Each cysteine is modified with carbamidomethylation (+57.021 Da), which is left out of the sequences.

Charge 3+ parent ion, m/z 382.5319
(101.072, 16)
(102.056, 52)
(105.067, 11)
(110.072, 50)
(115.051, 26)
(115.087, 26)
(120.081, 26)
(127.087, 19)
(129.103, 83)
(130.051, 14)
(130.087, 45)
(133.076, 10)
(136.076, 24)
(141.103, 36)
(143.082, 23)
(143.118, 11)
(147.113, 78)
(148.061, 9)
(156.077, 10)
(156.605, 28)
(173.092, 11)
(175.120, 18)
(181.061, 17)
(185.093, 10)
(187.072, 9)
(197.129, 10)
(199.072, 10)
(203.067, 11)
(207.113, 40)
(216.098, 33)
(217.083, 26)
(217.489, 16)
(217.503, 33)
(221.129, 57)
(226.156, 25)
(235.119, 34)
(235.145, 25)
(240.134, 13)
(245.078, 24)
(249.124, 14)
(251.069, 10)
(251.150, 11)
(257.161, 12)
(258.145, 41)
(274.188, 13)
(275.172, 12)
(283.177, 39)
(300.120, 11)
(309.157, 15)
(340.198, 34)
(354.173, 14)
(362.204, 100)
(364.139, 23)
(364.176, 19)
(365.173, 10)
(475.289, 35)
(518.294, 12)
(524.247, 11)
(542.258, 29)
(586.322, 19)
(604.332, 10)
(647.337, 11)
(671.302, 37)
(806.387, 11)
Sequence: K(gg)PSDELSQK, probability 0.99
PTMs: a diglycine remnant of ubiquitin on K1
Theoretical neutral mass: 1144.5724 Da
Precursor error: +1.3 ppm
Intensity explained: 41%
Cleavages seen: 6 of 8
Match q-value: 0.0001
Protein's organism: Homo sapiens
Measured neutral mass: 1144.574 Da
Order not fixed by the main ion series: K1-P2, S3-D4
Fragment matches:
147.113 → y1
275.172 → y2
362.204 → y3
475.289 → y4
604.332 → y5
806.387 → y7
340.198 → b2
542.258 → b4
671.302 → b5
129.103 → y1-H2O
130.087 → y1-NH3
257.161 → y2-H2O
258.145 → y2-NH3
173.092 → y3-NH3++
586.322 → y5-H2O
524.247 → b4-H2O
300.120 → internal PSD
101.072 → imm Q
102.056 → imm E

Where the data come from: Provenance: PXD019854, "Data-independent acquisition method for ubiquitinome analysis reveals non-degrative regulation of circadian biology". The specimen is from Homo sapiens. Recorded for this sample: strain: U2OS; material: cells; treatment: MG132 (proteasome inhibitor); dose: 10 µM; time: 4 h; medium: DMEM with 10% fetal bovine serum; extract: diGly (K-ε-GG) antibody enrichment; fraction: pool P2. Digest: trypsin. Acquired on Q Exactive with HCD.